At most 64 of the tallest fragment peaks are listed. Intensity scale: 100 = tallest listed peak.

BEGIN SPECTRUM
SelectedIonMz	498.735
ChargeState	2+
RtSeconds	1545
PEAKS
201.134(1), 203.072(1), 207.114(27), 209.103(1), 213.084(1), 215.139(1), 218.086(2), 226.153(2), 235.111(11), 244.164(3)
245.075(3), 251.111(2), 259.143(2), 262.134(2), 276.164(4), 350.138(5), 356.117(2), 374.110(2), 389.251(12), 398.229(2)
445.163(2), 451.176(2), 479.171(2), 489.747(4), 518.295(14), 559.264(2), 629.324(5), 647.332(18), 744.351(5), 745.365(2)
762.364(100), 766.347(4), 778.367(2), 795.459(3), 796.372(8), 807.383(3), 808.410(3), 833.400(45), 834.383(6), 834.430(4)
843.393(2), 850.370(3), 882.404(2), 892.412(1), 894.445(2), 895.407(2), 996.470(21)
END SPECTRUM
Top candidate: YADEEITR
Assignment confidence: confident
PTMs: none | Elemental formula: C42H65N11O17 | Explained intensity: 78% | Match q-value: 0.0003 | Precursor neutral mass: 995.455 Da
Labelled peaks: 207.114 -> a2, 215.139 -> int IT, 235.111 -> b2, 245.075 -> int DE, 259.143 -> y2-NH3, 276.164 -> y2, 350.138 -> b3, 389.251 -> y3, 479.171 -> b4, 518.295 -> y4, 629.324 -> y5-H2O, 647.332 -> y5, 744.351 -> y6-H2O, 762.364 -> y6, 833.400 -> y7, 996.470 -> parent

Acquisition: Species sampled: Oncorhynchus mykiss. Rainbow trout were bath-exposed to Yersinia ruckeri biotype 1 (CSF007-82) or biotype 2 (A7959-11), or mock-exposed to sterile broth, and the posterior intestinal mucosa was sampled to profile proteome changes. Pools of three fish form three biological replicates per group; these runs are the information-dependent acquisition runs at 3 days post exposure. Sample details: material: posterior intestinal mucosa; treatment: Yersinia ruckeri biotype 2 (A7959-11) bath exposure; time: 3 days post exposure; extract: FASP tryptic digest. Enzymatic digestion was performed using trypsin. Mass spectrometer: TripleTOF 5600.